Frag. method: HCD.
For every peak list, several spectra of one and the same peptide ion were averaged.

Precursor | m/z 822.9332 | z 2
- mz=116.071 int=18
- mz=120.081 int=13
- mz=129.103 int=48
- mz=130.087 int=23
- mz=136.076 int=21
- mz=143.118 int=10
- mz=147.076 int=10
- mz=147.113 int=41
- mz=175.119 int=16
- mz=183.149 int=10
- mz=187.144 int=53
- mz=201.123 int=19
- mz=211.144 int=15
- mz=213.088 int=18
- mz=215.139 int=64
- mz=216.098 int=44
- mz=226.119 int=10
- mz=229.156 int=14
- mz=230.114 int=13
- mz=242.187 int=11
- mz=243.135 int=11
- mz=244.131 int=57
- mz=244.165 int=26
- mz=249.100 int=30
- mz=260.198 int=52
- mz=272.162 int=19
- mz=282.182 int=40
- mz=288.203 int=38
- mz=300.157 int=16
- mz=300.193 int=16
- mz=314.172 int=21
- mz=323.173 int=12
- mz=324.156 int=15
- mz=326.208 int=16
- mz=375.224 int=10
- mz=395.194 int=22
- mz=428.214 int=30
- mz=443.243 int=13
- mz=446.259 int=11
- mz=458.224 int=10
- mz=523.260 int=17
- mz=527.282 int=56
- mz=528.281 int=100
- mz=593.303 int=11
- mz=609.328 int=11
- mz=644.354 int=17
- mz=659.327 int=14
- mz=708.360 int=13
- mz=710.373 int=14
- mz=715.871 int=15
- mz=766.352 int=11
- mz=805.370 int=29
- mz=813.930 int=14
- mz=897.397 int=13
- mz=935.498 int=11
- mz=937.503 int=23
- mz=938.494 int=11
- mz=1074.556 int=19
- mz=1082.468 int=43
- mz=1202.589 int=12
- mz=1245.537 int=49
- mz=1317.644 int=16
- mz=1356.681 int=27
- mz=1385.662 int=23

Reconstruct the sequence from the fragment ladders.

For the precursor at m/z 822.9332 in charge state 2+, the neutral mass is 1643.852 Da.

Starting from water plus a proton (19.018), the y series reads from the C-terminus:
y1 147.113: +128.095 = K
y2 260.198: +113.085 = L/I
y3 375.224: +115.026 = D
y4 446.259: +71.035 = A
y5 609.328: +163.069 = Y
y6 710.373: +101.045 = T
y8 937.503: +227.130 = a gap that could be A + R, or L/I + N, or Q + V
y9 1074.556: +137.053 = H
y11 1317.644: +243.088 = a gap that could be D + Q, or E + N, or G + W
Delta mass, final y ion to intact peptide (MH+): 327.22 = residues not identified by this step

From the N-terminus, the b series, with one proton (1.007) as its origin:
b2 215.139: +214.132 = a gap that could be L/I + T
b4 443.243: +228.104 = a gap that could be D + L/I, or E + V, or M + P, or N + N
b6 708.360: +265.117 = a gap that could be H + Q
b8 935.498: +227.138 = a gap that could be A + R, or L/I + N, or Q + V
b(n) 1385.662: +450.164 = residues not identified by this step
Last b ion to whole peptide (MH+, less water): 241.19 = a gap that could be K + L/I

Between the cleavages of b 215.139 and y 1317.644, by the precursor mass: 113.08 = L/I
Between the cleavages of b 443.243 and y 1317.644, by the precursor mass: 115.02 = D
Between the cleavages of b 443.243 and y 1074.556, by the precursor mass: 128.07 = Q

Result: <214.132>LDQH<227.138>TYADLK, incomplete where a mass is shown. Mass does not tell L from I, so L stands for either.

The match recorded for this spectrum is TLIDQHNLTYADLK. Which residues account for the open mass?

214.132: TL, 214.132 by calculation
227.138: NL, 227.127 by calculation
The whole peptide comes to 1643.852 Da, against 1643.852 measured.

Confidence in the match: 99%
Fragment matches: 129.10 = y1-H2O | 130.09 = y1-NH3 | 136.08 = imm(Y) | 147.11 = y1 | 187.14 = a2 | 215.14 = b2 | 242.19 = y2-H2O | 260.20 = y2 | 300.16 = int. ADL | 375.22 = y3 | 443.24 = b4 | 446.26 = y4 | 593.30 = y10-NH3²⁺ | 609.33 = y5 | 659.33 = y11²⁺ | 708.36 = b6 | 710.37 = y6 | 715.87 = y12²⁺ | 805.37 = b7-NH3 | 813.93 = precursor-H2O²⁺ | 935.50 = b8 | 937.50 = y8 | 938.49 = y8 isotope | 1074.56 = y9 | 1317.64 = y11 | 1385.66 = b12